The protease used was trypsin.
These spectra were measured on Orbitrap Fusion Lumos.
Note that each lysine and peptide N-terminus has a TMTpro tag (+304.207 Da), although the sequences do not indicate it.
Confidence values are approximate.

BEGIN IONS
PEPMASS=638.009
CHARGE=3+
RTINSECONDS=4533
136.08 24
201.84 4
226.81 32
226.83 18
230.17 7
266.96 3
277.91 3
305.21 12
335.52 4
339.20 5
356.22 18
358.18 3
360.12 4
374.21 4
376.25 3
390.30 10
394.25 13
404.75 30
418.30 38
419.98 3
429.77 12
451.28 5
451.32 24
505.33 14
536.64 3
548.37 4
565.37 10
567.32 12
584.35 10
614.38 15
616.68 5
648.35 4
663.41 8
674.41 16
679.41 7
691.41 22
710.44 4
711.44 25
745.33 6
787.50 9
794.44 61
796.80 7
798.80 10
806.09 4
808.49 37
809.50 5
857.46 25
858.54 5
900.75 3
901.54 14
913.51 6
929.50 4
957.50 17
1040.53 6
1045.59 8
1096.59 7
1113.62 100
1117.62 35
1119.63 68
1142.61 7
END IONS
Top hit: LFNDYM(ox)PPYK
Confidence: 0.99
Monoisotopic mass: 1911.0098 Da
Cleavages seen: 9 of 9
Annotation:
y1	451.32
y2	614.38
y3	711.44
y3^2	356.22
y4	808.49
y4^2	404.75
b1	418.30
b2	565.37
b3	679.41
b4	794.44
b5	957.50
b6-CH4SO	1040.53
a1	390.30
a5	929.50
p-CH4SO^3	616.68
PPY internal	358.18
immonium Y	136.08
cleaved tag	305.21